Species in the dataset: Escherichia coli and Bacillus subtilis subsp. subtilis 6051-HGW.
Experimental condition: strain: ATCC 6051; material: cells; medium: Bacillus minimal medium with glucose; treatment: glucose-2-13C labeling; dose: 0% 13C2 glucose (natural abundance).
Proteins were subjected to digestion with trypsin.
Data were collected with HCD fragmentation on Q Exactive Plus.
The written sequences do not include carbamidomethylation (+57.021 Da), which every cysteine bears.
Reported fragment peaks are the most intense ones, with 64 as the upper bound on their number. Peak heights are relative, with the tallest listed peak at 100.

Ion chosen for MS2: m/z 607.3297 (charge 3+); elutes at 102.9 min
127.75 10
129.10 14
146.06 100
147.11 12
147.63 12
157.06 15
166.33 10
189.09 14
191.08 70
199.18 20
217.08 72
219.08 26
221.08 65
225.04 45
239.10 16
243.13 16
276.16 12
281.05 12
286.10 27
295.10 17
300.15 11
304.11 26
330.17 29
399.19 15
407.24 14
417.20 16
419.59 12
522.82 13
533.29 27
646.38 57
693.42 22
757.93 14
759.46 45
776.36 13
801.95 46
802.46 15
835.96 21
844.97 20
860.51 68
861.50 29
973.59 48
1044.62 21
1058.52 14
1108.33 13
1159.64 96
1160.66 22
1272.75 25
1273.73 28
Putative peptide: MSSELLDALTILEKEK (prob. 0.99)
Modified residues: none
Theoretical neutral mass: 1818.9649 Da
Bonds covered: 14 of 15
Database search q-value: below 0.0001
Protein: Transcription termination/antitermination protein NusA (nusA, P32727)
Position in protein: 1-16
Observed mass: 1818.967 Da
Order not fixed by the main ion series: E13-K14
Annotation:
127.75 10 none
129.10 14 y1-H2O
146.06 100 none
147.11 12 y1
147.63 12 none
157.06 15 none
166.33 10 none
189.09 14 int(SE-CO)
191.08 70 a2
199.18 20 none
217.08 72 int(SE)
219.08 26 b2
221.08 65 none
225.04 45 none
239.10 16 none
243.13 16 none
276.16 12 y2
281.05 12 none
286.10 27 int(SSE-H2O)
295.10 17 none
300.15 11 int(LDA)
304.11 26 int(SSE)
330.17 29 int(SEL)
399.19 15 none
407.24 14 none
417.20 16 int(SSEL)
419.59 12 none
522.82 13 y9++
533.29 27 y4
646.38 57 y5
693.42 22 y12++
757.93 14 y13++
759.46 45 y6
776.36 13 b7
801.95 46 none
802.46 15 none
835.96 21 y15-H2O++
844.97 20 y15++
860.51 68 y7
861.50 29 none
973.59 48 y8
1044.62 21 y9
1058.52 14 none
1108.33 13 none
1159.64 96 y10
1160.66 22 none
1272.75 25 y11
1273.73 28 none